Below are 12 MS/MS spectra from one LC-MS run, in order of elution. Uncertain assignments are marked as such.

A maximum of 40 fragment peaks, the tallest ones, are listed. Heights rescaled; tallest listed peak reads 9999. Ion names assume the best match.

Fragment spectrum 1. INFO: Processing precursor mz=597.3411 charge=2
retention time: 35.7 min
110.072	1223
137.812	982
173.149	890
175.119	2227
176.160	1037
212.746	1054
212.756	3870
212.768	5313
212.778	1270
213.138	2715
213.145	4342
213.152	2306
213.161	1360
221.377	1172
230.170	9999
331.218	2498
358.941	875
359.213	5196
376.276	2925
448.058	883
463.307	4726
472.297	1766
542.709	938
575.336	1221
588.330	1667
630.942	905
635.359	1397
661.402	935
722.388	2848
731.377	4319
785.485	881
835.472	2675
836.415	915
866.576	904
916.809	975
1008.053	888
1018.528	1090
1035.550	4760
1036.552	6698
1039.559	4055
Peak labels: 376.276 [y1 +K(+229.16)], 463.307 [y2 +S], 635.359 [y4 +GD], 722.388 [y5 +S], 835.472 [y6 +L], 359.213 [b1 +(+229.16)-E], 472.297 [b2 +L], 731.377 [b5 +SGD], 331.218 [a1], 230.170 [cleaved tag]
Best hit: (+229.16)-ELSGDSK(+229.16)
Confidence: near certain
Other possibilities: nothing close
Share of listed intensity explained: 40%
Taxon: Equus caballus

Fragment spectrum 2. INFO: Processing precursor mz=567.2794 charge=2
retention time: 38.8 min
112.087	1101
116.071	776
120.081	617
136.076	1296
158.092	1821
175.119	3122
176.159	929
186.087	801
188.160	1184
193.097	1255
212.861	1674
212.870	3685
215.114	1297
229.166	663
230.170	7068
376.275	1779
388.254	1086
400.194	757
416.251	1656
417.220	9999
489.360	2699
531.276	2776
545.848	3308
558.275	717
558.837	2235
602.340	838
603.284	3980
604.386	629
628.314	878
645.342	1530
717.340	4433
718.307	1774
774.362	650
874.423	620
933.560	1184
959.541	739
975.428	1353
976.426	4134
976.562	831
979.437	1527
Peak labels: 175.119 [y1 +R], 417.220 [y4 +GQG], 603.284 [y6 +AD], 718.307 [y7 +D], 416.251 [b1 +(+229.16)-W], 531.276 [b2 +D], 717.340 [b4 +AD], 774.362 [b5 +G], 158.092 [y1-17], 215.114 [y2-17], 400.194 [y4-17], 388.254 [a1], 558.275 [precursor-18^2], 186.087 [int. GQ], 112.087 [immonium R-17], 230.170 [cleaved tag]
Best hit: (+229.16)-WDADGQGR
Confidence: near certain
Other possibilities: nothing close
Share of listed intensity explained: 54%

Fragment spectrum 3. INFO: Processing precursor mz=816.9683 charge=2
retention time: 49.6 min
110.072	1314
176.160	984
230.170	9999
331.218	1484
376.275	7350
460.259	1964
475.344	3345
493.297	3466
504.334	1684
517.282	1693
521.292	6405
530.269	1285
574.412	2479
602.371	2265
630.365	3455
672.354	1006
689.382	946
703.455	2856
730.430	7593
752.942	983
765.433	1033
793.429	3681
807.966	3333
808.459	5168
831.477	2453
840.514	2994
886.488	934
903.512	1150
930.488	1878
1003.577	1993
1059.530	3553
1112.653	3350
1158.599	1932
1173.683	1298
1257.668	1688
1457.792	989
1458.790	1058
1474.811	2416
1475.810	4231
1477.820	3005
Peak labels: 376.275 [y1 +K(+229.16)], 475.344 [y2 +V], 574.412 [y3 +V], 703.455 [y4 +E], 840.514 [y5 +H], 1003.577 [y6 +Y], 1173.683 [y8 +GL], 331.218 [b1 +(+229.16)-T], 460.259 [b2 +E], 517.282 [b3 +G], 630.365 [b4 +L], 793.429 [b5 +Y], 930.488 [b6 +H], 1059.530 [b7 +E], 530.269 [b7^2], 1158.599 [b8 +V], 1257.668 [b9 +V], 602.371 [a4], 765.433 [a5], 807.966 [precursor-18^2], 808.459 [precursor-17^2], 110.072 [immonium H], 230.170 [cleaved tag]
Best hit: (+229.16)-TEGLYHEVVK(+229.16)
Confidence: near certain
Other possibilities: nothing close
Share of listed intensity explained: 61%
Taxon: Equus caballus

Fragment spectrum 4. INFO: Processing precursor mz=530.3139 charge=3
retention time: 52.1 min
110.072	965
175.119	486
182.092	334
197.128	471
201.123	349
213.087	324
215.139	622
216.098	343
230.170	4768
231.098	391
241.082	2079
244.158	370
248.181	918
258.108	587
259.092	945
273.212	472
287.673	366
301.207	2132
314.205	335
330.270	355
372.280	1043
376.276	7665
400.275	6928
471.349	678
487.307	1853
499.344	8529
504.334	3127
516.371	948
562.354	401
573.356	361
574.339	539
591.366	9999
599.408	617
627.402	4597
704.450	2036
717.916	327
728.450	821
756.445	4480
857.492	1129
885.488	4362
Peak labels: 376.276 [y1 +K(+229.16)], 504.334 [y2 +Q], 591.366 [y3 +S], 704.450 [y4 +I], 301.207 [b1 +(+229.16)-A], 400.275 [b2 +V], 499.344 [b3 +V], 627.402 [b4 +Q], 756.445 [b5 +E], 885.488 [b6 +E], 487.307 [y2-17], 244.158 [y2-17^2], 573.356 [y3-18], 574.339 [y3-17], 287.673 [y3-17^2], 273.212 [a1], 372.280 [a2], 471.349 [a3], 599.408 [a4], 728.450 [a5], 857.492 [a6], 201.123 [int. IS], 216.098 [int. SQ], 231.098 [int. EE-28], 241.082 [int. EE-18], 258.108 [int. QE], 259.092 [int. EE], 230.170 [cleaved tag]
Best hit: (+229.16)-AVVQEEISQK(+229.16)
Confidence: near certain
Other possibilities: nothing close
Share of listed intensity explained: 92%
Taxon: Equus caballus

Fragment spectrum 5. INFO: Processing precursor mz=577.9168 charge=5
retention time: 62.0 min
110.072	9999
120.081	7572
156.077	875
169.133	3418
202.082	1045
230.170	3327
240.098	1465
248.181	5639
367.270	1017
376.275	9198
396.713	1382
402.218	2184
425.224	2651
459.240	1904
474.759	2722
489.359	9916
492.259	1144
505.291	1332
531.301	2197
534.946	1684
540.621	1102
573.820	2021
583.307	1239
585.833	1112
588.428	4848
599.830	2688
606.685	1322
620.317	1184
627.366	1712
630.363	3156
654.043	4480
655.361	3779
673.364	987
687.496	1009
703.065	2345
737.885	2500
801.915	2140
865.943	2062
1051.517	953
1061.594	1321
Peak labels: 376.275 [y1 +K(+229.16)], 489.359 [y2 +L], 588.428 [y3 +V], 687.496 [y4 +V], 402.218 [b2 +(+229.16)-GD], 459.240 [b3 +G], 655.361 [b5 +PV], 396.713 [b6^2 +H], 425.224 [b7^2 +G], 474.759 [b8^2 +V], 1061.594 [b9 +I], 531.301 [b9^2], 599.830 [b10^2 +H], 673.364 [b11^2 +F], 737.885 [b12^2 +E], 492.259 [b12^3], 801.915 [b13^2 +Q], 534.946 [b13^3], 865.943 [b14^2 +Q], 620.317 [b15^3 +Q], 1051.517 [b18^2 +EGG], 627.366 [a5], 110.072 [immonium H], 120.081 [immonium F], 230.170 [cleaved tag]
Best hit: (+229.16)-GDGPVHGVIHFEQQQEGGPVVLK(+229.16)
Confidence: near certain
Other possibilities: nothing close
Share of listed intensity explained: 72%
Taxon: Equus caballus

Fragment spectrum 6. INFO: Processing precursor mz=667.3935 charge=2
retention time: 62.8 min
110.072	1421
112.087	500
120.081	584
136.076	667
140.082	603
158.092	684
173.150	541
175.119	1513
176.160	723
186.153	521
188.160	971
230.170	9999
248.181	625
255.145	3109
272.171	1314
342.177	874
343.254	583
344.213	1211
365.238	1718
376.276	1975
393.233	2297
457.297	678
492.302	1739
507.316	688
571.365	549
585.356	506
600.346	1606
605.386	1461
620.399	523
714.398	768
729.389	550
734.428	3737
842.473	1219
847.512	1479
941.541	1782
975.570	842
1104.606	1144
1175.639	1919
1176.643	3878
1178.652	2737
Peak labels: 376.276 [y1 +K(+229.16)], 507.316 [y2 +M], 620.399 [y3 +L], 344.213 [b1 +(+229.16)-N], 457.297 [b2 +L], 585.356 [b3 +Q], 714.398 [b4 +E], 230.170 [cleaved tag]
Best hit: (+229.16)-NLQELMK(+229.16)
Confidence: likely
Other possibilities: (+229.16)-NIQELMK(+229.16) - long shot
The sequence fits with Ile and with Leu.

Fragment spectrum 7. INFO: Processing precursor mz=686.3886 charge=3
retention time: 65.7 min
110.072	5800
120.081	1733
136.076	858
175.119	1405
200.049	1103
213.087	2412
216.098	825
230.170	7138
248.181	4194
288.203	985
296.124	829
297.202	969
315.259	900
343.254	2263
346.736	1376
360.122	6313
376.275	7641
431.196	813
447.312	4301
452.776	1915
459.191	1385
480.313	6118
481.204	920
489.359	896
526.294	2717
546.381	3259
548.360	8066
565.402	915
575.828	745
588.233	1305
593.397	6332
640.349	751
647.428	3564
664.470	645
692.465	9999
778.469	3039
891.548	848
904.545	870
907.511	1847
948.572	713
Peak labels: 376.275 [y1 +K(+229.16)], 447.312 [y2 +A], 548.360 [y3 +T], 647.428 [y4 +V], 778.469 [y5 +M], 907.511 [y6 +E], 343.254 [b1 +(+229.16)-I], 480.313 [b2 +H], 593.397 [b3 +I], 297.202 [b3^2], 692.465 [b4 +V], 346.736 [b4^2], 904.545 [b6 +PD], 452.776 [b6^2], 526.294 [b7^2 +M(+15.99)], 575.828 [b8^2 +V], 640.349 [b9^2 +E], 315.259 [a1], 565.402 [a3], 664.470 [a4], 213.087 [int. PD], 360.122 [int. PDM(+15.99)], 459.191 [int. VPDM(+15.99)], 588.233 [int. PDM(+15.99)VE], 110.072 [immonium H], 230.170 [cleaved tag]
Best hit: (+229.16)-IHIVPDM(+15.99)VEMVTAK(+229.16)
Confidence: near certain
Other possibilities: nothing close
Share of listed intensity explained: 82%
Taxon: Equus caballus

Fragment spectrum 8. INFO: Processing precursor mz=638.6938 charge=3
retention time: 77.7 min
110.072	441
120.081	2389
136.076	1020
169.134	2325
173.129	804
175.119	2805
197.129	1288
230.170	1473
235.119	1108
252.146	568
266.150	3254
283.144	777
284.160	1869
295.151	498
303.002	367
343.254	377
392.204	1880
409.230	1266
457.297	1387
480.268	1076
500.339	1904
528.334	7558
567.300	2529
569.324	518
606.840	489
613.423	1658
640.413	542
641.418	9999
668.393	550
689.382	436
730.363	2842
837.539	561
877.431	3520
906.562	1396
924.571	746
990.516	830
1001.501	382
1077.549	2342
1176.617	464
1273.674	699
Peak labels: 175.119 [y1 +R], 409.230 [y3 +PH], 480.268 [y4 +A], 567.300 [y5 +S], 730.363 [y6 +Y], 877.431 [y7 +F], 990.516 [y8 +I], 1077.549 [y9 +S], 1176.617 [y10 +V], 1273.674 [y11 +P], 457.297 [b3 +(+229.16)-GLG], 528.334 [b4 +A], 641.418 [b5 +I], 837.539 [b7 +PV], 924.571 [b8 +S], 295.151 [y2-17], 392.204 [y3-17], 906.562 [b8-18], 500.339 [a4], 613.423 [a5], 169.134 [int. PV-28], 197.129 [int. PV], 235.119 [int. PH], 266.150 [int. PVS-18], 284.160 [int. PVS], 110.072 [immonium H], 120.081 [immonium F], 136.076 [immonium Y], 230.170 [cleaved tag]
Best hit: (+229.16)-GLGAIPVSIFYSAPHR
Confidence: near certain
Other possibilities: nothing close
Share of listed intensity explained: 91%
Taxon: Equus caballus

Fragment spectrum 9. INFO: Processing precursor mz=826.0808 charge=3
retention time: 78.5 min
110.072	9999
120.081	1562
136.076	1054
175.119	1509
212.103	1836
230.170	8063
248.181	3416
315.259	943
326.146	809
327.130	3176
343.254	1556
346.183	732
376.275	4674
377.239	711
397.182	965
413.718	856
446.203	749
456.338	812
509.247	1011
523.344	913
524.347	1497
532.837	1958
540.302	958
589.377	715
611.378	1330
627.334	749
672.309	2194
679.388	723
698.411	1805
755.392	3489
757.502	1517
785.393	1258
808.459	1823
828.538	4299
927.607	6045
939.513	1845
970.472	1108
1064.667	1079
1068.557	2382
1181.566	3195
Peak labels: 175.119 [y1 +R], 346.183 [y3 +GN], 509.247 [y4 +Y], 672.309 [y5 +Y], 785.393 [y6 +I], 970.472 [y8 +NA], 1181.566 [y10 +PN], 377.239 [b1 +(+229.16)-F], 540.302 [b2 +Y], 627.334 [b3 +S], 755.392 [b4 +Q], 939.513 [b6 +AI], 1068.557 [b7 +E], 326.146 [int. NPN], 397.182 [int. PNNA], 120.081 [immonium F], 136.076 [immonium Y], 230.170 [cleaved tag]
Best hit: (+229.16)-FYSQAIELNPNNAIYYGNR
Confidence: near certain
Other possibilities: nothing close
Share of listed intensity explained: 39%

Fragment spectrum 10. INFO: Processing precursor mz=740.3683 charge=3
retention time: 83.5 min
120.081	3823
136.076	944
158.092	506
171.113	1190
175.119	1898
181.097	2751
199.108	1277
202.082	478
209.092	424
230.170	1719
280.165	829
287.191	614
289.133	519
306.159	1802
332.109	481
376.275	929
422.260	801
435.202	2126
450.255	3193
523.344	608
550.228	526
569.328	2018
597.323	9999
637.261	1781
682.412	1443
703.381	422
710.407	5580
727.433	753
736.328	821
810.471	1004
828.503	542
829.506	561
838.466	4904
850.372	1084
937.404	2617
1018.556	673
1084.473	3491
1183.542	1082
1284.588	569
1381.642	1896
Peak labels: 175.119 [y1 +R], 306.159 [y2 +M], 435.202 [y3 +E], 550.228 [y4 +D], 637.261 [y5 +S], 736.328 [y6 +V], 850.372 [y7 +N], 937.404 [y8 +S], 1084.473 [y9 +F], 1183.542 [y10 +V], 1284.588 [y11 +T], 1381.642 [y12 +P], 287.191 [b1 +(+229.16)-G], 450.255 [b2 +Y], 597.323 [b3 +F], 710.407 [b4 +I], 838.466 [b5 +Q], 158.092 [y1-17], 289.133 [y2-17], 1018.556 [b7-18], 422.260 [a2], 569.328 [a3], 682.412 [a4], 810.471 [a5], 171.113 [int. PT-28], 181.097 [int. PT-18], 199.108 [int. PT], 202.082 [int. SN], 332.109 [int. SDE], 120.081 [immonium F], 136.076 [immonium Y], 230.170 [cleaved tag]
Best hit: (+229.16)-GYFIQPTVFSNVSDEMR
Confidence: near certain
Other possibilities: nothing close
Share of listed intensity explained: 93%
Taxon: Equus caballus

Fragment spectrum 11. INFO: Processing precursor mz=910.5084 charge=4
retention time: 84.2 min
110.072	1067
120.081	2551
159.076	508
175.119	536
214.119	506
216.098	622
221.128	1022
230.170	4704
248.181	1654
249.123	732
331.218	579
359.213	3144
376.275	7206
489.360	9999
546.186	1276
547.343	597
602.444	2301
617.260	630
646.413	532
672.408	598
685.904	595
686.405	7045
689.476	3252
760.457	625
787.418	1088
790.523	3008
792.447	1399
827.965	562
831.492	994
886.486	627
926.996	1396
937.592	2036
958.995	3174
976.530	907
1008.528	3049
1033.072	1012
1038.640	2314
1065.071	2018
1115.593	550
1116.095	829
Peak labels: 376.275 [y1 +K(+229.16)], 489.360 [y2 +I], 602.444 [y3 +I], 689.476 [y4 +S], 790.523 [y5 +T], 937.592 [y6 +F], 1038.640 [y7 +T], 359.213 [b1 +(+229.16)-E], 787.418 [b5], 886.486 [b6 +V], 686.405 [b8^2 +QK(+229.16)], 792.447 [b10^2 +PD], 827.965 [b11^2 +A], 958.995 [b13^2 +M(+15.99)D], 1008.528 [b14^2 +V], 1065.071 [b15^2 +L], 1115.593 [b16^2 +T], 331.218 [a1], 159.076 [int. TG], 214.119 [int. NV], 216.098 [int. TN], 221.128 [int. TF-28], 249.123 [int. TF], 546.186 [int. PDAM(+15.99)D], 120.081 [immonium F], 230.170 [cleaved tag], 1116.095 [b16^2 13C]
Best hit: (+229.16)-EPPSFVQK(+229.16)PDAM(+15.99)DVLTGTNVTFTSIIK(+229.16)
Confidence: near certain
Other possibilities: nothing close
Share of listed intensity explained: 86%
Taxon: Equus caballus

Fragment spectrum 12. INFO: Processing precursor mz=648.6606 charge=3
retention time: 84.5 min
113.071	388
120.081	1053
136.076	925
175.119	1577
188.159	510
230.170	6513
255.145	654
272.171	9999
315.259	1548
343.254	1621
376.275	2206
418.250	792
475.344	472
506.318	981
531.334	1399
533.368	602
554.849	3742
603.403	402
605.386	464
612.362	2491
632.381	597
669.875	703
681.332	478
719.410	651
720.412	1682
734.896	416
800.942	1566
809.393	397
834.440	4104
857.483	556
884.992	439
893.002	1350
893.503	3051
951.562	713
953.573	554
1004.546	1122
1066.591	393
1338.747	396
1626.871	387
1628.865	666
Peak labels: 175.119 [y1 +R], 272.171 [y2 +P], 681.332 [y5 +FFD], 809.393 [y6 +Q], 418.250 [b2 +(+229.16)-TS], 531.334 [b3 +I], 632.381 [b4 +T], 719.410 [b5 +S], 834.440 [b6 +D], 1004.546 [b8 +IG], 255.145 [y2-17], 120.081 [immonium F], 230.170 [cleaved tag]
Best hit: (+229.16)-TSITSDIGMQFFDPR
Confidence: near certain
Other possibilities: nothing close
Share of listed intensity explained: 50%
Taxon: Equus caballus

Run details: Derived from Equus caballus. Experimental condition: strain: Warmblood; material: gluteus medius muscle; mixed groups: myofibrillar myopathy and control horses in one TMT10 set; extract: RIPA buffer protein extract, tryptic peptides. Peptides were generated by digestion with trypsin. MS instrument: Q Exactive HF.